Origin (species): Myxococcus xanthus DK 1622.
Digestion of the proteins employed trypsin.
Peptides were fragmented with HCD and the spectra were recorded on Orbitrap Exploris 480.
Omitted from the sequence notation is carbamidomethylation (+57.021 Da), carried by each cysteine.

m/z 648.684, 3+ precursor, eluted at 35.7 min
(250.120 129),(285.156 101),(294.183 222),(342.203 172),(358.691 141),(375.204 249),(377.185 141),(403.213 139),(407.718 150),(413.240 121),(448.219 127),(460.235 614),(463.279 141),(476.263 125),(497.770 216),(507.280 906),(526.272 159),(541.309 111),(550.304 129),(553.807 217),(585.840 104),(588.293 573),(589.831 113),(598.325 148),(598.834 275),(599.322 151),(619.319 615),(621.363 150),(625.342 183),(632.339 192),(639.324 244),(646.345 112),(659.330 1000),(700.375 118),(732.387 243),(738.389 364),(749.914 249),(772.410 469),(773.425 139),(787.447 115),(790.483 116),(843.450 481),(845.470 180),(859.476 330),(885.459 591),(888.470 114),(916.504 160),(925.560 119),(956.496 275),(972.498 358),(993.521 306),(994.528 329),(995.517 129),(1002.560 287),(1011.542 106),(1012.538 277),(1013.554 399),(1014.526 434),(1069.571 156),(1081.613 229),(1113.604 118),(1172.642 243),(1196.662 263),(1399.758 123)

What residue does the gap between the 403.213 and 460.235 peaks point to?
The gap amounts to 57.022; the matching residue is glycine (G) at residue mass 57.021.

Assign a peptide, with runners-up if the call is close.
* GKPFTGASLLEALAQGPMR | very high

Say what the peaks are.
377.185 (int. FTGA), 403.213 (y3), 460.235 (y4), 588.293 (y5), 659.330 (y6), 772.410 (y7), 843.450 (y8), 859.476 (b9), 885.459 (b18^2), 972.498 (y9), 1172.642 (b12)

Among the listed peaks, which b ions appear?
b9, b12 and b18.

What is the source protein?
TIGR02270 family protein (MXAN_2095, Q1DAK0), residues 359 to 377.

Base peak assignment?
m/z 659.330 is y6: the last 6 residues (AQGPMR), charge 1+.